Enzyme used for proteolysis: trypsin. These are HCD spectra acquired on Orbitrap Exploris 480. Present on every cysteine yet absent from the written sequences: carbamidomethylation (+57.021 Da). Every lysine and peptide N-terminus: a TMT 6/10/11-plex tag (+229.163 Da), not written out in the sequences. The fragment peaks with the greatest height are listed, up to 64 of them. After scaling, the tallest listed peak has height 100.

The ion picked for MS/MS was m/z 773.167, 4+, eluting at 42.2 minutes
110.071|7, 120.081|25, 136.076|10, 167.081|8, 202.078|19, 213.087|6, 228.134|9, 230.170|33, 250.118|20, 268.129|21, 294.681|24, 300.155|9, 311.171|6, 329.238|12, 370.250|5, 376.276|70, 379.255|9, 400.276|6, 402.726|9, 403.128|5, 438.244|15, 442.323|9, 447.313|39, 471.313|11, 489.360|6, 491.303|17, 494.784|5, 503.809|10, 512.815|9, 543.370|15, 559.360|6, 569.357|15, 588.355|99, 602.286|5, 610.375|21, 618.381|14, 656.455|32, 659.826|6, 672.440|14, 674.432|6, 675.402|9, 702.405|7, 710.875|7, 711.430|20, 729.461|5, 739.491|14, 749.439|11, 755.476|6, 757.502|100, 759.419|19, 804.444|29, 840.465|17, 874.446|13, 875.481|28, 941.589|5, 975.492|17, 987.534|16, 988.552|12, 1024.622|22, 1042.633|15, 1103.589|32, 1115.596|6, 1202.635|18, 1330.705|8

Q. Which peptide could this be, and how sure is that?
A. VITLTPSTIASDMSIQGGLTDGNPDK
Assignment confidence: very high
Other candidates: none found

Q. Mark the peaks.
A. 376.276 is y1 +K, 491.303 is y2 +D, 588.355 is y3 +P, 294.681 is y3 2+, 702.405 is y4 +N, 759.419 is y5 +G, 874.446 is y6 +D, 975.492 is y7 +T, 329.238 is b1 +V, 442.323 is b2 +I, 543.370 is b3 +T, 656.455 is b4 +L, 757.502 is b5 +T, 941.589 is b7 +PS, 1042.633 is b8 +T, 739.491 is b5-H2O, 1024.622 is b8-H2O, 213.087 is int PD, 228.134 is int GGL, 230.170 is intact tag

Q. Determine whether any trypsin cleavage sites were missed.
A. The peptide contains none.

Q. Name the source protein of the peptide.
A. 3-ketoacyl-ACP reductase (EG352_20690, A0AAD0YZP6, Chryseobacterium indologenes), residues 179 to 204 (shared; other genes: 3).

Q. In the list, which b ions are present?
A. b1, b2, b3, b4, b5, b7 and b8.

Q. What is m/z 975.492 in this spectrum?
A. m/z 975.492 is labelled y7, which refers to the last 7 residues (TDGNPDK), charge 1+.